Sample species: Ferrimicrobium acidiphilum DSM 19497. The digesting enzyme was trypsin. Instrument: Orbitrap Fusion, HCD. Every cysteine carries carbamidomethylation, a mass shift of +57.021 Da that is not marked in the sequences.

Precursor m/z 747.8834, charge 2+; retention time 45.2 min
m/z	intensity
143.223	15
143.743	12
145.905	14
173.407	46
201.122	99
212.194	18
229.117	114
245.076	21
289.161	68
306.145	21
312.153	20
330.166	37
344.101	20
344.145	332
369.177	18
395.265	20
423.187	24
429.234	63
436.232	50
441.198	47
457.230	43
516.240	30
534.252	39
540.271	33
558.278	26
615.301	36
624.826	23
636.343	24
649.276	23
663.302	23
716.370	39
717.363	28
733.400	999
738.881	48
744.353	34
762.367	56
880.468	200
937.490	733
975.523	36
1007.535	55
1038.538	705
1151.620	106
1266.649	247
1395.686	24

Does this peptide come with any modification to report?
None to report.

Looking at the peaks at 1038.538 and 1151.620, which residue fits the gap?
The step is 113.082; leucine or isoleucine (L/I) has residue mass 113.084 and matches it.

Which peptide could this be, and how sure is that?
VEDLTGFPSLFGGR
Estimated confidence: confident

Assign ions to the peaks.
201.122,a2
229.117,b2
245.076,int(ED)
289.161,y3
306.145,int(TGF)
312.153,int(DLT-H2O)
330.166,int(DLT)
344.145,b3
429.234,a4
436.232,y4
457.230,b4
540.271,b5-H2O
558.278,b5
615.301,b6
624.826,y12-H2O^2+
636.343,y6
716.370,y7-NH3
733.400,y7
738.881,precursor-H2O^2+
744.353,b7-H2O
762.367,b7
880.468,y8
937.490,y9
1038.538,y10
1151.620,y11
1266.649,y12
1395.686,y13